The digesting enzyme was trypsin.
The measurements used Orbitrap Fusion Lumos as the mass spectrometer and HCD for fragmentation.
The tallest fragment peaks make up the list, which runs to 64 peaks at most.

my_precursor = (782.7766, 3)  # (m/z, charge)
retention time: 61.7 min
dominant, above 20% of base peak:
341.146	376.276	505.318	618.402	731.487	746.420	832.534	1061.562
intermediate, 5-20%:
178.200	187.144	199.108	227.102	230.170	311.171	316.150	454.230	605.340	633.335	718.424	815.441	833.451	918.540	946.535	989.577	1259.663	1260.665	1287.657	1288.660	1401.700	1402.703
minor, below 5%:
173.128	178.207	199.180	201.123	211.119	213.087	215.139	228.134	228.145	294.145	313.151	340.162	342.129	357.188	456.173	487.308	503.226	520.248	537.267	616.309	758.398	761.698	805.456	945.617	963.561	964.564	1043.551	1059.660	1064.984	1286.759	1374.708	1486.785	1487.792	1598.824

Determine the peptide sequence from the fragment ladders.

Precursor m/z 782.7766 at 3+ works out to 2345.308 Da neutral mass.

y series from the C-terminal end, starting value H2O + H+ (19.018):
y1 376.276: +357.258 = K(+229.16)
y2 505.318: +129.042 = E
y3 618.402: +113.084 = L/I
y4 731.487: +113.085 = L/I
y5 832.534: +101.047 = T
y6 945.617: +113.083 = L/I
y7 1059.660: +114.043 = N
From the final y ion to the full peptide (MH+): 1286.66 = a stretch of undetermined residues

Reading the b ions from the N-terminus, with a proton (1.007) as the start:
b2 228.145: +227.138 = possibly A + R, or L/I + N, or Q + V
b3 357.188: +129.043 = E
b4 520.248: +163.060 = Y
b5 633.335: +113.087 = L/I
b6 746.420: +113.085 = L/I
b7 833.451: +87.031 = S
b8 946.535: +113.084 = L/I
b9 1061.562: +115.027 = D
b11 1287.657: +226.095 = possibly E + P
b12 1401.700: +114.043 = N

Putting the steps together: <227.138>EYLLSLD<226.095>NLTLLEK[TMT6plex]. This is not a full sequence. Any L could be I.

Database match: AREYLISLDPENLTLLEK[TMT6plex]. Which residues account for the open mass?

227.138 = AR (calculated 227.138)
226.095 = PE (calculated 226.095)
Peptide mass: 2345.305 Da (calculated).

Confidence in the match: secure, 99%
Explained peaks: internal IS-CO (173.128); internal LT-CO (187.144); internal PE-CO (199.108); internal IS (201.123); b2-NH3 (211.119); internal DP (213.087); internal LT (215.139); internal PE (227.102); internal NL (228.134); b2 (228.145); tag ion (230.170); internal SLD (316.150); b3-NH3 (340.162); internal PEN (341.146); internal DPE (342.129); b3 (357.188); y1 (376.276); internal PENL (454.230); internal DPEN (456.173); y2-H2O (487.308); b4-NH3 (503.226); y2 (505.318); b4 (520.248); a5 (605.340); b5-NH3 (616.309); y3 (618.402); b5 (633.335); a6 (718.424); y4 (731.487); b6 (746.420); a7 (805.456); b7-H2O (815.441); y5 (832.534); b7 (833.451); a8 (918.540); y6 (945.617); b8 (946.535); b9-H2O (1043.551); y7 (1059.660); b9 (1061.562); a11 (1259.663); a11 iso1 (1260.665); b11 (1287.657); b11 iso1 (1288.660); b12 (1401.700); b12 iso1 (1402.703)